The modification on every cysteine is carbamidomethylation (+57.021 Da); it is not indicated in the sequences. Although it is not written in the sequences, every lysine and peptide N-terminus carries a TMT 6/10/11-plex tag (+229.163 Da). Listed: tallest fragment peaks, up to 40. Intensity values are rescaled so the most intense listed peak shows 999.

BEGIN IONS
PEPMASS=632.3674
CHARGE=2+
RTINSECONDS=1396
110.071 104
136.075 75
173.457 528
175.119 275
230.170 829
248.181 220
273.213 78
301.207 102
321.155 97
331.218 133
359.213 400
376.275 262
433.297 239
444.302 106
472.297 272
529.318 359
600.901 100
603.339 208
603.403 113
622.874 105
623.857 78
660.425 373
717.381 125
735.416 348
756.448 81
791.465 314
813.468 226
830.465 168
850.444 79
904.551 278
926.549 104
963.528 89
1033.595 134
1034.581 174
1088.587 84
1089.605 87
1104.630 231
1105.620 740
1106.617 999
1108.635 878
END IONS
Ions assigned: {"y1 +R": 175.12, "y6": 735.42, "y7 +D": 850.44, "y8 +L": 963.53, "b1 +A": 301.21, "b3 +LD": 529.32, "b5 +VQ": 756.45, "b6 +G": 813.47, "b7 +I": 926.55, "b8 +Y": 1089.61, "y2-17": 321.16, "a1": 273.21, "prec-17(2+)": 623.86, "imm Y": 136.08, "whole tag": 230.17}
Putative IDs:
1. ALDVQGIYR, probability 99%
Modified residues: only the fixed ones | Molecular formula: C54[13C]4H95N14[15N]O16 | Theoretical neutral mass: 1262.7186 Da | Mass error: +1.3 ppm | Intensity explained: 29% | Cleavages seen: 7 of 8 | Protein: GEM-interacting protein (GMIP, Q9P107) | Position in protein: 579-587 | Organism: Homo sapiens | Observed mass: 1262.720 Da | Order taken from the database: V4-Q5
Probable second peptide in the scan: ELMGGIGK/2 at m/z 631.88, with y1 376.28, y2 433.30, b2 472.30, b3 603.34, y4 603.40, y5 660.43, b5 717.38, y6 791.47, b6 830.47, y7 904.55

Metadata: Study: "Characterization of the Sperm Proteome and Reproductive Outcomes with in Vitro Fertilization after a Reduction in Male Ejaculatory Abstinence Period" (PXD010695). The sample was sourced from Homo sapiens. Sample conditions: material: sperm from semen; clinical group: normal. The sample was digested using trypsin. The instrument was Orbitrap Fusion, and the fragmentation method was HCD.